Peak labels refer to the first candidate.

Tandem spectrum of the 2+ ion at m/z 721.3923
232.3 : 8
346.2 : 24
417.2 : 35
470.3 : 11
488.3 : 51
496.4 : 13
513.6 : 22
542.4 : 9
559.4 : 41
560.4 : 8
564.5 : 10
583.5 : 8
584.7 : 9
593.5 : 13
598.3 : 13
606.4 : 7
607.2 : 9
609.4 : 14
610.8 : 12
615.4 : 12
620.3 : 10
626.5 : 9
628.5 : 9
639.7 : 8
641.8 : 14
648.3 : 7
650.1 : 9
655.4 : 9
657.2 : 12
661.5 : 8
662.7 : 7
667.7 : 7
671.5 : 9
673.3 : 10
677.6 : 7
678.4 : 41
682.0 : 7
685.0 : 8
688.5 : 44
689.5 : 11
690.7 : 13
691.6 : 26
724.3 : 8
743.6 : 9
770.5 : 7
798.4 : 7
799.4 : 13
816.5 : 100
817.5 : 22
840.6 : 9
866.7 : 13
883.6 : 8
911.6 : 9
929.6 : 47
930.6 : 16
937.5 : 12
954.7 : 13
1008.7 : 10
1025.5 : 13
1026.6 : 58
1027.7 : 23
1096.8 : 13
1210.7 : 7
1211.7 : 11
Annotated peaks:
m/z 232.3: y2 +GR
m/z 346.2: y3 +N
m/z 417.2: y4 +A
m/z 488.3: y5 +A
m/z 559.4: y6 +A
m/z 688.5: y7 +E
m/z 816.5: y8 +Q
m/z 929.6: y9 +I
m/z 615.4: y11++ +EK(carb)
m/z 626.5: b5
m/z 883.6: b7 +QE
m/z 954.7: b8 +A
m/z 1025.5: b9 +A
m/z 1096.8: b10 +A
m/z 1210.7: b11 +N
m/z 470.3: y5-H2O
m/z 798.4: y8-H2O
m/z 799.4: y8-NH3
m/z 911.6: y9-H2O
m/z 1211.7: y11-H2O
m/z 496.4: b4-NH3
m/z 609.4: b5-NH3
m/z 866.7: b7-NH3
m/z 937.5: b8-NH3
m/z 1008.7: b9-NH3
m/z 598.3: a5
m/z 513.6: b4 or b9++
m/z 560.4: y6 isotope
m/z 689.5: y7 isotope
m/z 817.5: y8 isotope
m/z 930.6: y9 isotope
Plausible peptides:
#1 VIEK(carb)IQEAAANGR, 85%
Calculated mass: 1440.7685 Da
Order not fixed by the main ion series: V1-I2, E3-K4, G12-R13

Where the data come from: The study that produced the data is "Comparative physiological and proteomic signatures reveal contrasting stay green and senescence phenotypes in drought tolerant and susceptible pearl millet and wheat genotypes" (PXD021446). The study's record names Triticum aestivum and [Pennisetum] glaucum subsp. monodii. Sample conditions: extract: total protein, SDS-PAGE pre-fractionated, in-gel tryptic digest. Cleaved with trypsin. The measurements used LTQ Orbitrap Elite as the mass spectrometer and CID for fragmentation. Fragment tolerance: 0.5 m/z.